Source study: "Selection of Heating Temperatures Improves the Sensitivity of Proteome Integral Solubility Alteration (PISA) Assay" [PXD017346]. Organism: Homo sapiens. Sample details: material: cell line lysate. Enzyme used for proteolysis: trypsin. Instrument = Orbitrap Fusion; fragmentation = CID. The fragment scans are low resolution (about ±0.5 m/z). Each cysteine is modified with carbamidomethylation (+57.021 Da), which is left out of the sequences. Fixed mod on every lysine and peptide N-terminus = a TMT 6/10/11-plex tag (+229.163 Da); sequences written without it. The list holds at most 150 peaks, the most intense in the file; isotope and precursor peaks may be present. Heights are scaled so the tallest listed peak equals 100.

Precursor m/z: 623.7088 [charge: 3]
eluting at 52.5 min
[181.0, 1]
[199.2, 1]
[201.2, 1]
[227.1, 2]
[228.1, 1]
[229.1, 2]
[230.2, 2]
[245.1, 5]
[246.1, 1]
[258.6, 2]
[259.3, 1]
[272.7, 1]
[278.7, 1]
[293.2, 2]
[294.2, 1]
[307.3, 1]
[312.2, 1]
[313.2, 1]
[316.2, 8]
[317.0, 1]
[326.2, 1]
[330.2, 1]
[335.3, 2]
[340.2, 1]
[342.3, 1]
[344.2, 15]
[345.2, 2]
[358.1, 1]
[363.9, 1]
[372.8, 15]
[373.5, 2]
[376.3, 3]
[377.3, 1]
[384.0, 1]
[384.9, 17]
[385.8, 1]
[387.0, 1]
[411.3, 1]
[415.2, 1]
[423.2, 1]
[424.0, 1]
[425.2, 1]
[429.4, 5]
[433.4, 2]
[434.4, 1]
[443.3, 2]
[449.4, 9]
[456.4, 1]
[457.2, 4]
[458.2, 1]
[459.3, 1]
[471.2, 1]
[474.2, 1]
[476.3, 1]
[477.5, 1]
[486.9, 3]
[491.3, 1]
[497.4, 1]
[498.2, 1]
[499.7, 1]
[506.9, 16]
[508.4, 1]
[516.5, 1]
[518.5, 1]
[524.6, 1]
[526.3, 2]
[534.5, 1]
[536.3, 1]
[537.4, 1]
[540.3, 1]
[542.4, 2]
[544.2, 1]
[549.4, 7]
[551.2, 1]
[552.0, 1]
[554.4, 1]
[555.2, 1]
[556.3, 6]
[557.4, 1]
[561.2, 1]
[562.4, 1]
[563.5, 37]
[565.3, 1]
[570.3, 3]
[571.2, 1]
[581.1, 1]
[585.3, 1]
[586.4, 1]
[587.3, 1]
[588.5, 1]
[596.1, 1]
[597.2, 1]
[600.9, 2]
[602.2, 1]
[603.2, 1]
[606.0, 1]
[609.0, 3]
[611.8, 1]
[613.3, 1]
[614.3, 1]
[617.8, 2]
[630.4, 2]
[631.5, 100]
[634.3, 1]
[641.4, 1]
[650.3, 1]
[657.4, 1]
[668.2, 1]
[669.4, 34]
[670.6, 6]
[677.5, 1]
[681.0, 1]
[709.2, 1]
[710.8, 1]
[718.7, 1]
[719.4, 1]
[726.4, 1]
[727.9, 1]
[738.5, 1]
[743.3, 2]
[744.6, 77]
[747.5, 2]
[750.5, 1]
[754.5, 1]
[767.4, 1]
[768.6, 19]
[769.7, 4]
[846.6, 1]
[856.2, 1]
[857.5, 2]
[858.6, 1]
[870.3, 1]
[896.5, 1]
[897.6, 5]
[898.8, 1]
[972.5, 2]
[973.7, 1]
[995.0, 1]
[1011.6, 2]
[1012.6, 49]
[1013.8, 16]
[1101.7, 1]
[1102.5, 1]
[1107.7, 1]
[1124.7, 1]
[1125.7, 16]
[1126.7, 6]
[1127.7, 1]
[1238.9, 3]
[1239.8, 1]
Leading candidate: NVLIVEDIIDT[-18.0106]GK
Probability correct: 0.85
Lower-ranked matches: NVLIVEDIID[-18.0106]TGK (0.05)
Elemental formula: C79[13C]8H147N17[15N]2O25 | Theoretical neutral mass: 1868.1025 Da | Precursor mass error: +1.1 ppm | Explained intensity: 80% | Protein: Hypoxanthine-guanine phosphoribosyltransferase (HPRT1, P00492) | Taxon: Homo sapiens
Peak annotations under the best match: a1 or y4++ (316.2), b1 (344.2), y5++ (372.8), y1 (376.3), y1 isotope (377.3), b5++ (384.9), y6++ (429.4), y2 (433.4), y2 isotope (434.4), b6++ (449.4), y7++ (486.9), b7++ (506.9), b3 (556.3), b3 isotope (557.4), b8++ (563.5), y9++ (600.9), y4 (631.5), b4 (669.4), b4 isotope (670.6), y5 (744.6), b12++ (747.5), b5 (768.6), b5 isotope (769.7), y6 (857.5), y6 isotope (858.6), b6 (897.6), b7 (1012.6), b8 (1125.7), b8 isotope (1126.7), b9 (1238.9), b9 isotope (1239.8)